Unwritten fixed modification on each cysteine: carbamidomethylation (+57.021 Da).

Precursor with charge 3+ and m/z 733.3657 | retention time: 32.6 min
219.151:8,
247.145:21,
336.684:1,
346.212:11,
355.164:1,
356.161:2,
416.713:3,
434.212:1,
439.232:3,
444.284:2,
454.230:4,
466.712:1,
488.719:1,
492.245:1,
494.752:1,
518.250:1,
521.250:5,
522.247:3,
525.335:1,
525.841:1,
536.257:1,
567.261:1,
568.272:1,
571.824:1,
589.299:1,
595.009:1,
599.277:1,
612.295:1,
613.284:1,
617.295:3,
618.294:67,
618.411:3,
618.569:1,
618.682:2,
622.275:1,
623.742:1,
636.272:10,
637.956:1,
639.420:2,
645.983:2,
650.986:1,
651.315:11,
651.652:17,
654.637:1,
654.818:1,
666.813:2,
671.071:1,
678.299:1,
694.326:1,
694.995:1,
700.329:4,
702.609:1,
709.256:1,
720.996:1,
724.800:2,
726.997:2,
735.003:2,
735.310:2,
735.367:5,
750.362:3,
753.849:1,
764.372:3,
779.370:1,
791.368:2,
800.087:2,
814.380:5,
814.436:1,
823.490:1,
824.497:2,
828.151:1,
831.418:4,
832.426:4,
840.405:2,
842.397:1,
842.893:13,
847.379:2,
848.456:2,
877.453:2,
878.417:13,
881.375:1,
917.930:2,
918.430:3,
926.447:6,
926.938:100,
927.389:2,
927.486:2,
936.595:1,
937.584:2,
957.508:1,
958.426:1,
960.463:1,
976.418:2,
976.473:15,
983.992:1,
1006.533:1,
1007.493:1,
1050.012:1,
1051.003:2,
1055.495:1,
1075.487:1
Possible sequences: {"VFVPAGEVYTEEIKN(deam)SQMR": "98%"}
Modifications: deamidation on N15
Monoisotopic mass: 2197.0725 Da
Mass error: +1.3 ppm
Share of listed intensity explained: 73%
Backbone bonds with an ion: 13 of 18
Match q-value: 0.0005
Peaks accounted for:
434.212: y3
521.250: y4
636.272: y5
764.372: y6
877.453: y7
439.232: y7^2+
568.272: y9^2+
700.329: y11^2+
814.380: y13^2+
842.893: y14^2+
878.417: y15^2+
926.938: y16^2+
618.294: y16^3+
976.473: y17^2+
651.315: y17^3+
1050.012: y18^2+
247.145: b2
346.212: b3
494.752: y8-18^2+
917.930: y16-18^2+
918.430: y16-17^2+
219.151: a2
454.230: int. PAGEV
617.295: int. PAGEVY
651.652: y17^3+ 13C

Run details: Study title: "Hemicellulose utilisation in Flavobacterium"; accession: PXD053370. Taxon: Flavobacterium sp. F52. Sample conditions: material: whole cells; medium: minimal A medium with glucose. Proteins were cut into peptides with trypsin. Recorded on Orbitrap Fusion.